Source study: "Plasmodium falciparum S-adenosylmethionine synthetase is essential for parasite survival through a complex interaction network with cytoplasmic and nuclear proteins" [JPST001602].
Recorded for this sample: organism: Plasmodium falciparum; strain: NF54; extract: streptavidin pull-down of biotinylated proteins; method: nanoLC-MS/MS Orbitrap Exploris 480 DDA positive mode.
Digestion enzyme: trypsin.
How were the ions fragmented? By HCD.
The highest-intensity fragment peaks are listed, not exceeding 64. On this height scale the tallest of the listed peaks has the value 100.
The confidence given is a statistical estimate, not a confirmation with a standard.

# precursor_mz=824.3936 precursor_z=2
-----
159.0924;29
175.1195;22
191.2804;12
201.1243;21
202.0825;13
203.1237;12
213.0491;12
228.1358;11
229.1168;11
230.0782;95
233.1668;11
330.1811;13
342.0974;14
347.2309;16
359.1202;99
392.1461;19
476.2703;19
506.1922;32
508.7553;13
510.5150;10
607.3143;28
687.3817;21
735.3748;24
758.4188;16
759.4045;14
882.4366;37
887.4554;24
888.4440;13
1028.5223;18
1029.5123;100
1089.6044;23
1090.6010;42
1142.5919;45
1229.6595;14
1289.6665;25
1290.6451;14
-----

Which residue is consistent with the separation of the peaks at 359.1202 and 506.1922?
The spacing of 147.0720 matches phenylalanine (F), whose residue mass is 147.0684.

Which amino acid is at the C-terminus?
It is lysine (K).

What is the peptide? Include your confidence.
NDEFIFFQMESLK, probability 0.99

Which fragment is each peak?
201.12 internal SL, 202.08 a(2), 213.05 b(2)-17, 230.08 b(2), 342.10 b(3)-17, 347.23 y(3), 359.12 b(3), 392.15 internal DEF, 476.27 y(4), 506.19 b(4), 607.31 y(5), 735.37 y(6), 882.44 y(7), 1029.51 y(8), 1142.59 y(9), 1289.67 y(10)

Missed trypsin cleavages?
Zero.

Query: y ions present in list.
y3, y4, y5, y6, y7, y8, y9 and y10.